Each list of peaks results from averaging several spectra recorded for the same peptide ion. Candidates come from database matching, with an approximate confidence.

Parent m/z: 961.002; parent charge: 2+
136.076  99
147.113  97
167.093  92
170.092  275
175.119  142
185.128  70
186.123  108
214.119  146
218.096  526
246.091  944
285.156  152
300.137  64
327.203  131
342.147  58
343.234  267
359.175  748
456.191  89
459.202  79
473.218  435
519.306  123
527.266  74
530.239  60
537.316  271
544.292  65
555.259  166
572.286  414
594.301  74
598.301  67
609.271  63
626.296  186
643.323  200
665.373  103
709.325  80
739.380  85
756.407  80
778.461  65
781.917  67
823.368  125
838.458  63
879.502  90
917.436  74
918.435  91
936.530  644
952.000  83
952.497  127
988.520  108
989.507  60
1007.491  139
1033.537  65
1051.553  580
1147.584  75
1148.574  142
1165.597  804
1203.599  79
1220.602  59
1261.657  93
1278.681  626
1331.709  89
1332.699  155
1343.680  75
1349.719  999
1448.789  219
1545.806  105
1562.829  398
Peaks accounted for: int(AL) (185.128) | y2-18 (186.123) | int(NV) (214.119) | a2 (218.096) | b2 (246.091) | int(NVA) (285.156) | int(INV) (327.203) | b3-17 (342.147) | b3 (359.175) | b4-17 (456.191) | b4 (473.218) | y5 (537.316) | a5 (544.292) | b5-17 (555.259) | b5 (572.286) | b6-17 (626.296) | b6 (643.323) | y6 (665.373) | b7-17 (739.380) | b7 (756.407) | y7 (778.461) | y15^2+ (781.917) | y16^2+ (838.458) | y8 (879.502) | y9 (936.530) | precursor-18^2+ (952.000) | precursor-17^2+ (952.497) | y10-18 (1033.537) | y10 (1051.553) | y11-18 (1147.584) | y11-17 (1148.574) | y11 (1165.597) | y12-17 (1261.657) | y12 (1278.681) | y13-18 (1331.709) | y13-17 (1332.699) | y13 (1349.719) | y14 (1448.789) | y15-17 (1545.806) | y15 (1562.829)
Candidates, best first:
#1 NMINVALNN[Deamidated]GTLQHPVKG 0.99
Modified residues: deamidation on N9 | Molecular formula: C82H137N25O26S | Intensity explained: 81% | Cleavages seen: 12 of 17 | Protein match: Small ribosomal subunit protein uS5 (rpsE, P0A7W1) | Species: Escherichia coli | Order not shown by the fragments: N1-M2, H14-G18

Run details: Organism of origin: Escherichia coli. Peptide fragmentation: HCD.